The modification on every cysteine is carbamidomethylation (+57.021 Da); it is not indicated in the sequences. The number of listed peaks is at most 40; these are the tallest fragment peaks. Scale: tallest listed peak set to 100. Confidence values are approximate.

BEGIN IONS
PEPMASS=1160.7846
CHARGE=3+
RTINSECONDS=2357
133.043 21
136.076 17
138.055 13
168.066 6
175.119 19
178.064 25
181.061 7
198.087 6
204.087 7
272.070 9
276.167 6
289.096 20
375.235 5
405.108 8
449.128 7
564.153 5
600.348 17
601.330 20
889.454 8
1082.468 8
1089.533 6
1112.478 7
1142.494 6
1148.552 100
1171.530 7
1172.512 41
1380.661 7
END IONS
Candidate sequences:
- CQCDELCSYYQSCCADYQAECKPQ(+0.98)VTR: fairly high
PTMs: deamidation on Q24
Elemental formula: C139H210N40O53S6
Monoisotopic mass: 3479.3291 Da
Backbone bonds with an ion: 10 of 26
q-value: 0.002
Source protein: Vitronectin (VTN, F6V881)
Position in protein: 38-64
Taxon: Equus caballus
Assignments: 133.043 a1+ | 136.076 immonium Y | 175.119 y1+ | 272.070 b2-NH3+ | 276.167 y2+ | 289.096 b2+ | 375.235 y3+ | 405.108 int CDE | 449.128 b3+ | 564.153 b4+ | 601.330 y5+ | 889.454 y7+ | 1089.533 y9+ | 1380.661 y11+

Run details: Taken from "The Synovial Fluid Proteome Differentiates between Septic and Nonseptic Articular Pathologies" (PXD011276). The analysed material came from Equus caballus. Synovial fluid treated with hyaluronidase, low-abundance proteins enriched with ProteoMiner beads, on-bead trypsin digestion with RapiGest; nano-LC C18 2 h gradient, Q Exactive HF positive DDA top12 HCD; Progenesis QI label-free quantification. Recorded for this sample: material: synovial fluid; health: healthy; collection: post mortem, abattoir; extract: ProteoMiner low-abundance protein enrichment, on-bead tryptic digest. Protease used: trypsin.